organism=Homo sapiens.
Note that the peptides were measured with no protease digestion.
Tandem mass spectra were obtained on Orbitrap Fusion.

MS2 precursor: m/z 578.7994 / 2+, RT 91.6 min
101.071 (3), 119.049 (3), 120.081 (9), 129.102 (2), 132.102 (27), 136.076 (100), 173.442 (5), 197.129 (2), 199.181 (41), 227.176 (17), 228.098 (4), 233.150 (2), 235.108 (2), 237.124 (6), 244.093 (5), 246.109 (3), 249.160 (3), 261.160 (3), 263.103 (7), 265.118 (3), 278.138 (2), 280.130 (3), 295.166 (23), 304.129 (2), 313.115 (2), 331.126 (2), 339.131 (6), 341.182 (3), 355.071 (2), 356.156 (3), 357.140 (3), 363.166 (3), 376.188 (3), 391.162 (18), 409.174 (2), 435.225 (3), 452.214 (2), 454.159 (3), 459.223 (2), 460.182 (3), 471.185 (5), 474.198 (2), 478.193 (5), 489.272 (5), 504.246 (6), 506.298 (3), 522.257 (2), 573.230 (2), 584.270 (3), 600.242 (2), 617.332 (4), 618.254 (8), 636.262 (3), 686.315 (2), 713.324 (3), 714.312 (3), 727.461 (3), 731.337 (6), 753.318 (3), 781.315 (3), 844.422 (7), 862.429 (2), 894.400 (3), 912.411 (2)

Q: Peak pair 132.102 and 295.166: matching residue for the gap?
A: Between the peaks lies a gap of 163.064, matching tyrosine (Y), for which the residue mass is 163.063.

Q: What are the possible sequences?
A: LIFDQSGTYL
Assignment confidence: very high, 99%

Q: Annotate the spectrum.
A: 101.071 [Q immonium] | 120.081 [F immonium] | 132.102 [y1] | 136.076 [Y immonium] | 199.181 [a2] | 227.176 [b2] | 228.098 [internal SGT-18] | 235.108 [internal FD-28] | 237.124 [internal TY-28] | 244.093 [internal DQ] | 246.109 [internal SGT] | 261.160 [internal IF] | 263.103 [internal FD] | 265.118 [internal TY] | 295.166 [y2] | 313.115 [internal DQS-18] | 331.126 [internal DQS] | 376.188 [internal IFD] | 391.162 [internal FDQ] | 409.174 [internal SGTY] | 435.225 [y4-18] | 478.193 [internal FDQS] | 489.272 [b4] | 504.246 [internal IFDQ] | 522.257 [y5-18] | 617.332 [b5] | 844.422 [b8-18] | 862.429 [b8] | 912.411 [y8-18]

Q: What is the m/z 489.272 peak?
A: Peak m/z 489.272 -> b4: the first 4 residues (LIFD), charge 1+.